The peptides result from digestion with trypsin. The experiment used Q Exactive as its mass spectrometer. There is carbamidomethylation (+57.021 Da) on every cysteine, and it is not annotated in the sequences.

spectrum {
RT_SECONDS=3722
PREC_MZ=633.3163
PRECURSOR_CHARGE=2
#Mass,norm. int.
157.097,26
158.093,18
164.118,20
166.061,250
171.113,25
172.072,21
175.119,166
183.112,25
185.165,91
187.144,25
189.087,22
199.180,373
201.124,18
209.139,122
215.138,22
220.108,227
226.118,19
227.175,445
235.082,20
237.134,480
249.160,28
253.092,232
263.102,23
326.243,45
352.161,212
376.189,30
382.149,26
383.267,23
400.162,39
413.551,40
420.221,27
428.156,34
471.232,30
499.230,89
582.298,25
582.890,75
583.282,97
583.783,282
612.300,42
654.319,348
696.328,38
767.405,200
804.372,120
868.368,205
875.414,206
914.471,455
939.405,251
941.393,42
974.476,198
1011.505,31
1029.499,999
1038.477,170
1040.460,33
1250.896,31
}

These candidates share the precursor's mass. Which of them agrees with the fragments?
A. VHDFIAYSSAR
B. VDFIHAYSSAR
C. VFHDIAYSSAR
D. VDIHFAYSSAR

Best fit: A
Matching b and y ions: 11 for A, 5 for B, 7 for C and 5 for D.

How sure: almost certain, 99%
Peak labels:
- 175.12: y1
- 420.22: y4
- 583.28: y5
- 654.32: y6
- 767.41: y7
- 914.47: y8
- 1029.50: y9
- 583.78: y10^2+
- 237.13: b2
- 352.16: b3
- 499.23: b4
- 158.09: y1-NH3
- 209.14: a2
- 471.23: a4
- 253.09: internal HD
- 263.10: internal DF
- 376.19: internal DFI
- 400.16: internal HDF